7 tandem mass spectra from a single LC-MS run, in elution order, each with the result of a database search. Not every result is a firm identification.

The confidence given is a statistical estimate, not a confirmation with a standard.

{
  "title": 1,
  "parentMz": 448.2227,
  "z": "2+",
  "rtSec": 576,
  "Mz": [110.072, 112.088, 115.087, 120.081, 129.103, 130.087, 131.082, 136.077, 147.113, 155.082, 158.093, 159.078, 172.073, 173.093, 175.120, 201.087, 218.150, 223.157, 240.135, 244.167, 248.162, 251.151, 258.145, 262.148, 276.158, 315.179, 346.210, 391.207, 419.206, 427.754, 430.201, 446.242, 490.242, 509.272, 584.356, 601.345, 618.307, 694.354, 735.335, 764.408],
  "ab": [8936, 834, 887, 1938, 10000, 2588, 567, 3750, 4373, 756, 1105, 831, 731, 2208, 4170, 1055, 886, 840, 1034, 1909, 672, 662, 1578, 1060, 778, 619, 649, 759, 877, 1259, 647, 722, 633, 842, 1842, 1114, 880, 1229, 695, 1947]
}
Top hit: AEANYGAAK picked at isotope +1
Estimated probability: 0.99
Chemical formula: C38H59N11O14; Bond coverage: 5 of 8; Observed mass: 894.431 Da (M+1 peak)
Matched peaks: y1-H2O at 129.103 | y1 at 147.113 | immonium Y at 136.077 | y1-NH3 at 130.087 | a2 at 173.093 | y7 at 694.354 | b2 at 201.087 | y2 at 218.150 | y5 at 509.272 | y4 at 346.210

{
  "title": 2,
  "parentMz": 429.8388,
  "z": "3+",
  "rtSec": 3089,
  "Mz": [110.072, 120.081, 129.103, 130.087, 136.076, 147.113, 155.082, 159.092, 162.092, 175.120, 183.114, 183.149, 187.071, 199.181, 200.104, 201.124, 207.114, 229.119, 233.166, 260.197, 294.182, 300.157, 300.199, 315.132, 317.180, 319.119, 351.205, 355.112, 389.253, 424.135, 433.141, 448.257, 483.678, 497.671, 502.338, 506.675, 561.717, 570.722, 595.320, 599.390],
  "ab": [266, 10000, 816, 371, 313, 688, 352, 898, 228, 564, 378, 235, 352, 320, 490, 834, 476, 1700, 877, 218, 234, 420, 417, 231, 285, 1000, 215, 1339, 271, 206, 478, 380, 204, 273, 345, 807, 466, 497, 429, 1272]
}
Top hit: FSSSFDMPGFK with a calcium ion in place of two protons (+37.947 Da) (unlocalised)
Estimated probability: 0.75
Observed mass: 1286.495 Da
Matched peaks: immonium F at 120.081 | y1-H2O at 129.103 | y1 at 147.113 | y10++ at 570.722 | a2 at 207.114 | y10-H2O++ at 561.717 | y4 at 448.257 | y1-NH3 at 130.087 | int(PG) at 155.082 | y2 at 294.182 | y3 at 351.205

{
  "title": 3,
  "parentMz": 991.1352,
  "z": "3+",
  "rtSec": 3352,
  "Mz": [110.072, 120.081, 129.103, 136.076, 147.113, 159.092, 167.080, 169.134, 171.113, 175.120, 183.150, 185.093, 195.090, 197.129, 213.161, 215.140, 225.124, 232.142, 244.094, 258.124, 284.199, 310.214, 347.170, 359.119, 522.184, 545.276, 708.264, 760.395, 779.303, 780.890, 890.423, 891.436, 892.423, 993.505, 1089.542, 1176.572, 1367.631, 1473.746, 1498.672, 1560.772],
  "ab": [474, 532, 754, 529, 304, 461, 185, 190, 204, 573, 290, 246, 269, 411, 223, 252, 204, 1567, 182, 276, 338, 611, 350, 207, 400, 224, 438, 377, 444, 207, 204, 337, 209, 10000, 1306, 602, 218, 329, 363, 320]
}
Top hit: STASDFPPHQEIGMPSLSPTMTEGNIAR
Estimated probability: 0.90
Chemical formula: C126H199N35O44S2; Bond coverage: 7 of 27; Observed mass: 2970.384 Da
Matched peaks: y10 at 1089.542 | y11 at 1176.572 | y1 at 175.120 | immonium F at 120.081 | immonium H at 110.072 | y7 at 760.395 | b14 at 1498.672 | y8 at 891.436 | y14 at 1473.746 | y10++ at 545.276 | b13 at 1367.631

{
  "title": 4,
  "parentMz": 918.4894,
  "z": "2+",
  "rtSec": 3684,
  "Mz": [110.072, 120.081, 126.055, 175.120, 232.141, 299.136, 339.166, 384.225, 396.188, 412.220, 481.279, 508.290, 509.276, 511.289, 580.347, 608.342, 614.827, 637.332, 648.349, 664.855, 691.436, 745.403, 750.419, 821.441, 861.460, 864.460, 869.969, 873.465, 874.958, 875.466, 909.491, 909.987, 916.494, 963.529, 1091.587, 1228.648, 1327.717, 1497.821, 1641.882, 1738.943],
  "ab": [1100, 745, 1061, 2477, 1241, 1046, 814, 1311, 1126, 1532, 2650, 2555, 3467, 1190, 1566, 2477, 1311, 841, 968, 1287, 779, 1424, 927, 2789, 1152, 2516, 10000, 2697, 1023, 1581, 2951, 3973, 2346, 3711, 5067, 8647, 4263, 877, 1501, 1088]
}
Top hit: PPGSGIVHQVNLEYLGR
Estimated probability: 0.99
Chemical formula: C82H130N24O24; Bond coverage: 14 of 16; Observed mass: 1834.964 Da
Matched peaks: y16++ at 869.969 | y10 at 1228.648 | y9 at 1091.587 | y11 at 1327.717 | precursor-NH3++ at 909.987 | y8 at 963.529 | b6 at 509.276 | precursor-H2O++ at 909.491 | y15++ at 821.441 | b9 at 873.465 | a6 at 481.279 | y4 at 508.290 | y7 at 864.460 | y1 at 175.120 | b7 at 608.342 | a7 at 580.347 | int(PGSGI) at 412.220 | y15 at 1641.882 | b8 at 745.403 | y10++ at 614.827 | b13++ at 664.855 | y2 at 232.141 | int(PGSGIV) at 511.289 | y16-NH3++ at 861.460 | b5 at 396.188 | immonium H at 110.072 | y16 at 1738.943 | int(PGSG) at 299.136 | y6 at 750.419 | y13 at 1497.821 | y5 at 637.332 | b4 at 339.166

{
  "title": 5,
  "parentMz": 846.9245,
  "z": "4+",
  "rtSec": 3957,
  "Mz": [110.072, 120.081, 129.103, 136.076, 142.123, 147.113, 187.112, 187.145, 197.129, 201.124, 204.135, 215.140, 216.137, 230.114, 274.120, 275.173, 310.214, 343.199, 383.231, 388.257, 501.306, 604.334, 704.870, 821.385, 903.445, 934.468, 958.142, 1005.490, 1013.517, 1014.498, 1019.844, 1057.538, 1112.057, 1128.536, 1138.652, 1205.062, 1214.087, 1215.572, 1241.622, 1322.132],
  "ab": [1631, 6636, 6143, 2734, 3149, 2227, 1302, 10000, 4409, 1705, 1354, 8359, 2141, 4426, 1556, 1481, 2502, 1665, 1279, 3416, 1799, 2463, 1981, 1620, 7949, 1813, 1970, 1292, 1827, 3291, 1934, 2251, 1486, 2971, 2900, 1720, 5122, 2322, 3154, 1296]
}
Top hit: ITLSVTQSKPETGEVIGVFESIQPSDTDLGAK with a potassium ion in place of a proton (+37.956 Da) (unlocalised)
Estimated probability: 0.40
Observed mass: 3383.669 Da
Matched peaks: a2 at 187.145 | b2 at 215.140 | y9 at 903.445 | immonium F at 120.081 | y1-H2O at 129.103 | int(TQ) at 230.114 | b2-H2O at 197.129 | y4 at 388.257 | b23++ at 1241.622 | b3-H2O at 310.214 | y6 at 604.334 | y1 at 147.113 | int(SK) at 216.137 | y23-H2O++ at 1205.062 | y2-NH3 at 201.124 | b21-H2O++ at 1112.057 | y3 at 275.173

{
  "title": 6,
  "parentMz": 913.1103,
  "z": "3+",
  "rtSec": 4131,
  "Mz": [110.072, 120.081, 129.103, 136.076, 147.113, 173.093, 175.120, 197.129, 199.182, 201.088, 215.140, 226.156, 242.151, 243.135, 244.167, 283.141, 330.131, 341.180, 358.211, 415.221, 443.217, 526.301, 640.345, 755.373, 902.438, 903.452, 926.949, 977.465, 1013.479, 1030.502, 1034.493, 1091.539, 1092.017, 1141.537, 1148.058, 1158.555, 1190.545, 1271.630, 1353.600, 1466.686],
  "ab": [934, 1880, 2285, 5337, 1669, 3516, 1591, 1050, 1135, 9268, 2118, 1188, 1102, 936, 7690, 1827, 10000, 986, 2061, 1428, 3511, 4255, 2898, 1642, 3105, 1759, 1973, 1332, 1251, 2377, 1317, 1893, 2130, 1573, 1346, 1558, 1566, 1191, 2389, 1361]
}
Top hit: AEEILNNTPDAYILQQFDNPANPK and a sodium ion in place of a proton (+21.982 Da), position not fixed by the fragments
Estimated probability: 0.90
Observed mass: 2736.309 Da
Matched peaks: b3 at 330.131 | b2 at 201.088 | y2 at 244.167 | immonium Y at 136.076 | y5 at 526.301 | a2 at 173.093 | b4 at 443.217 | y8 at 902.438 | y6 at 640.345 | b12 at 1353.600 | y9 at 1030.502 | y1-H2O at 129.103 | int(EI-CO) at 215.140 | y3 at 358.211 | y16++ at 926.949 | immonium F at 120.081 | int(NPA) at 283.141 | y1 at 147.113 | y7 at 755.373 | y10-NH3 at 1141.537 | b11 at 1190.545 | y10 at 1158.555 | a4 at 415.221 | b13 at 1466.686 | y20++ at 1148.058 | y17++ at 977.465 | y18++ at 1034.493 | y9-NH3 at 1013.479 | y11 at 1271.630 | y2-H2O at 226.156 | int(LQ) at 242.151 | y3-NH3 at 341.180 | int(EI) at 243.135

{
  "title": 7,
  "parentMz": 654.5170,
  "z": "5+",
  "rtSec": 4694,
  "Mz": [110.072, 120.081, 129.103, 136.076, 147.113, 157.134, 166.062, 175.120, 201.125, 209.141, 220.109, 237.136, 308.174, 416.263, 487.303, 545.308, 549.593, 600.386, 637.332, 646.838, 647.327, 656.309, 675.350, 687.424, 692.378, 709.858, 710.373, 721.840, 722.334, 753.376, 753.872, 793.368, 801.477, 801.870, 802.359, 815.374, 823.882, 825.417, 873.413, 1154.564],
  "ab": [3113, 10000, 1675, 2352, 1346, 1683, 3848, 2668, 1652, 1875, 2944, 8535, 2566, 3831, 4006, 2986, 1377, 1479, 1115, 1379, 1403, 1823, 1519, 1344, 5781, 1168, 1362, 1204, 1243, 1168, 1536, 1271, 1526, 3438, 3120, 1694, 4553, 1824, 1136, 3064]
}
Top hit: VHALTDGRDVLDGSSVGFMETLENSLAQLR with a calcium ion in place of two protons (+37.947 Da) (unlocalised)
Estimated probability: 0.40
Observed mass: 3267.549 Da
Matched peaks: immonium F at 120.081 | b2 at 237.136 | y14++ at 823.882 | y4 at 487.303 | y3 at 416.263 | immonium H at 110.072 | y1 at 175.120 | b3 at 308.174 | a2 at 209.141 | y11++ at 656.309 | y14-NH3++ at 815.374 | int(SL) at 201.125 | b15-NH3++ at 753.872 | b13++ at 675.350 | y5 at 600.386 | b12++ at 646.838 | y6 at 687.424 | y12++ at 721.840 | b14-H2O++ at 709.858 | b15-H2O++ at 753.376 | y15++ at 873.413 | b6 at 637.332

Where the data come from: Enzymatic digestion was performed using trypsin. The fragments were produced by HCD.